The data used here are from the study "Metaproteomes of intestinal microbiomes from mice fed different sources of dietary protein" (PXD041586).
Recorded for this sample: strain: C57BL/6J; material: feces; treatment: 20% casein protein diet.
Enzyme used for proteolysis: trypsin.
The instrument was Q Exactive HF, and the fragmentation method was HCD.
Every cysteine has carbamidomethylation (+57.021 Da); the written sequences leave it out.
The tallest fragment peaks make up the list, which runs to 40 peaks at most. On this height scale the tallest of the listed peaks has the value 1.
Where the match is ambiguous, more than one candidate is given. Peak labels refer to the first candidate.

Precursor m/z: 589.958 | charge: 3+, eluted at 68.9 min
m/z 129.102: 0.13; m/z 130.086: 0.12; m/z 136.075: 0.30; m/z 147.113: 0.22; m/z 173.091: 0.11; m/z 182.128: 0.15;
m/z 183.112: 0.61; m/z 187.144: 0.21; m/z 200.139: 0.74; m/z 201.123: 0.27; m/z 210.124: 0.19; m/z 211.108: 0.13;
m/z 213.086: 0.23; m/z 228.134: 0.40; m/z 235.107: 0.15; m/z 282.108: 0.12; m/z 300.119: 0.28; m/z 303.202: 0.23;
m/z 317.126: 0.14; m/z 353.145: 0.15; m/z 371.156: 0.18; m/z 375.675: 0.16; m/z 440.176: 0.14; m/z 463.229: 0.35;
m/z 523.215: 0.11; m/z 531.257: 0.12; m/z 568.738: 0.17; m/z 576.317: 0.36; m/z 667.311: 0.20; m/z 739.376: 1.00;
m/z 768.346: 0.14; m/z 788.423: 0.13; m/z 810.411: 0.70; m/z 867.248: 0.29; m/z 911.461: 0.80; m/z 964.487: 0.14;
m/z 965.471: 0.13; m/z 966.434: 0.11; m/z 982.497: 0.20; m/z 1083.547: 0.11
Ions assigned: 147.113 y1 | 303.202 y3 | 463.229 y4 | 576.317 y5 | 739.376 y6 | 810.411 y7 | 911.461 y8 | 982.497 y9 | 1083.547 y10 | 228.134 b2 | 129.102 y1-H2O | 130.086 y1-NH3 | 964.487 y9-H2O | 965.471 y9-NH3 | 210.124 b2-H2O | 211.108 b2-NH3 | 667.311 b7-H2O | 768.346 b8-H2O | 200.139 a2 | 173.091 int(TA) | 213.086 int(PD) | 235.107 int(AY) | 282.108 int(PDS-H2O) | 300.119 int(PDS) | 317.126 int(CGV) | 371.156 int(PDSA) | 136.075 immonium Y
What it could be:
  QVPDSASTATAYLCGVK, 99%
Modified residues: only the fixed ones | Bonds covered: 10 of 16 | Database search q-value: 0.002